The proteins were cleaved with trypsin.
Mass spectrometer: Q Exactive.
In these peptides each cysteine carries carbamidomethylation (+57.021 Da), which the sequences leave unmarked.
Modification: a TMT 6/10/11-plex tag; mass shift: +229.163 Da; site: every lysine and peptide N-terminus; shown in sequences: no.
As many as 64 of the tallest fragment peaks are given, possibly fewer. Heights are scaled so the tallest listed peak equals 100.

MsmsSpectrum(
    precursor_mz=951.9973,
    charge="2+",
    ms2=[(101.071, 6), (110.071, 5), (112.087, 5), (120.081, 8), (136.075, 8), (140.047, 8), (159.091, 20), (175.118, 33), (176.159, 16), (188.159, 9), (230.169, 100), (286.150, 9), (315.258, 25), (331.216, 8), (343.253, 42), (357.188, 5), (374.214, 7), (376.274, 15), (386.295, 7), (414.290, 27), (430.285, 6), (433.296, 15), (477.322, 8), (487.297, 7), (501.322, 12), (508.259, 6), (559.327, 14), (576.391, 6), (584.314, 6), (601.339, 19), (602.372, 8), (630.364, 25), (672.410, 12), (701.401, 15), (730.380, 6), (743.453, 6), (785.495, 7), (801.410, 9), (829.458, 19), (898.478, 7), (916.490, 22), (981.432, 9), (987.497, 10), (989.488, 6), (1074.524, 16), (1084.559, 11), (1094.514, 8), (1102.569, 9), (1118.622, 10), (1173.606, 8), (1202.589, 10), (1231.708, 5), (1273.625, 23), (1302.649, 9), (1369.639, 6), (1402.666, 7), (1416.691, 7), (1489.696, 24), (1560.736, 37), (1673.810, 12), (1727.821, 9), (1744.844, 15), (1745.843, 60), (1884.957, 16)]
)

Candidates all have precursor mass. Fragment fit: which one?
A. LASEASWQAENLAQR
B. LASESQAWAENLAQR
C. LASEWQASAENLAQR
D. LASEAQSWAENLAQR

Answer: D, LASEAQSWAENLAQR.

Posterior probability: 0.99
Explained peaks:
cleaved tag 230.17
b1+ 343.25
y14+ 1560.74
y1+ 175.12
b2+ 414.29
b4+ 630.36
a1+ 315.26
y13+ 1489.70
y11+ 1273.63
b7+ 916.49
imm(W) 159.09
b6+ 829.46
y5+ 601.34
y9+ 1074.52
b5+ 701.40
b3+ 501.32
b8-H2O+ 1084.56
y8+ 987.50
y10+ 1202.59
b10+ 1302.65
b8+ 1102.57
y2-NH3+ 286.15
a4+ 602.37
b9+ 1173.61
a2+ 386.30
y12+ 1402.67
b11+ 1416.69
y3+ 374.21
b7-H2O+ 898.48
y4+ 487.30
imm(Q) 101.07
y6+ 730.38
y5-NH3+ 584.31
y3-NH3+ 357.19
imm(R-NH3) 112.09